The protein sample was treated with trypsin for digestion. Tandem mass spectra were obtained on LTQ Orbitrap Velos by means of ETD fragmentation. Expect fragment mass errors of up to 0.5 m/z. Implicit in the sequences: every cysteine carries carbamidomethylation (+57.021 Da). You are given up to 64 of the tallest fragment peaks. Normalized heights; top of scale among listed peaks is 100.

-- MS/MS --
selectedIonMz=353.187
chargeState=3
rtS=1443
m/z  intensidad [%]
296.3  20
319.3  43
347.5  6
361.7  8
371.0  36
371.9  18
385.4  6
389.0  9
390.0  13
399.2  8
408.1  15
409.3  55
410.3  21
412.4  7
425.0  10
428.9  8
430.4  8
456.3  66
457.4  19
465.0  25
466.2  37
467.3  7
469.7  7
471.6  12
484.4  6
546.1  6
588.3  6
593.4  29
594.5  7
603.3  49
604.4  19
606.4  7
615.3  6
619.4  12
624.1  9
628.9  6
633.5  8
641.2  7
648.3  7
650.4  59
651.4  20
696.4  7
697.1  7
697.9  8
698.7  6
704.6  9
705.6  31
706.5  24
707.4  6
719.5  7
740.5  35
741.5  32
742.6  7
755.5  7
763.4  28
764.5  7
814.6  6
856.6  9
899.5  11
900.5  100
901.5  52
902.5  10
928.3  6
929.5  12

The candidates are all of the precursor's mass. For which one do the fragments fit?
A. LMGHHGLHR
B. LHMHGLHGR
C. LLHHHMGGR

Which one? A, LMGHHGLHR. Counting the matched c and z ions gives 15 for A, 7 for B and 4 for C.

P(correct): 99%
Fragment ions: z2 = 296.3 | c3 = 319.3 | z6++ = 371.0 | z3 = 409.3 | c4 = 456.3 | z8++ = 465.0 | z4 = 466.2 | c5 = 593.4 | z5 = 603.3 | c6 = 650.4 | z6 = 740.5 | c7 = 763.4 | c8 = 900.5